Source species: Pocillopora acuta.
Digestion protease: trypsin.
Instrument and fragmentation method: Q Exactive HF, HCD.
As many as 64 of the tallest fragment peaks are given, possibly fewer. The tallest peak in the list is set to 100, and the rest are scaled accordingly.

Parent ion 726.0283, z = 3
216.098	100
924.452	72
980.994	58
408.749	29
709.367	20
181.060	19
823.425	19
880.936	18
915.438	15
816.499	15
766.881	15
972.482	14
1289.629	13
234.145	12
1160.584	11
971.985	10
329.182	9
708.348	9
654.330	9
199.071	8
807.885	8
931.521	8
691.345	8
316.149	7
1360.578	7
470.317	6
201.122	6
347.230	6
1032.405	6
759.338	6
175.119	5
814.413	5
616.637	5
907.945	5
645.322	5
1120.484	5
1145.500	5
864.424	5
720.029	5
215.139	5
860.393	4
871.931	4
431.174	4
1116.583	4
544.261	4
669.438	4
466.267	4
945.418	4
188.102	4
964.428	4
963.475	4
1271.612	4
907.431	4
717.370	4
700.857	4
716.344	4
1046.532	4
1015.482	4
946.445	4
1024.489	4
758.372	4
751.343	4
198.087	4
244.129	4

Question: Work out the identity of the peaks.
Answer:
234.145  y2
347.230  y3
816.499  y7
408.749  y7(2+)
931.521  y8
466.267  y8(2+)
1046.532  y9
1160.584  y10
1289.629  y11
645.322  y11(2+)
709.367  y12(2+)
766.881  y13(2+)
823.425  y14(2+)
880.936  y15(2+)
924.452  y16(2+)
616.637  y16(3+)
980.994  y17(2+)
654.330  y17(3+)
216.098  b2
329.182  b3
1360.578  b12
915.438  b16(2+)
971.985  b17(2+)
1015.482  b18(2+)
1271.612  y11-H2O
700.857  y12-NH3(2+)
758.372  y13-NH3(2+)
814.413  y14-H2O(2+)
871.931  y15-H2O(2+)
972.482  y17-NH3(2+)
198.087  b2-H2O
199.071  b2-NH3
188.102  a2
720.029  precursor-H2O(3+)
201.122  int. IS
244.129  int. DK
316.149  int. ISD
431.174  int. SDLD

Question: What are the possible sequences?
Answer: SQISDLDKENDDLRAELSK
Reliability: 0.99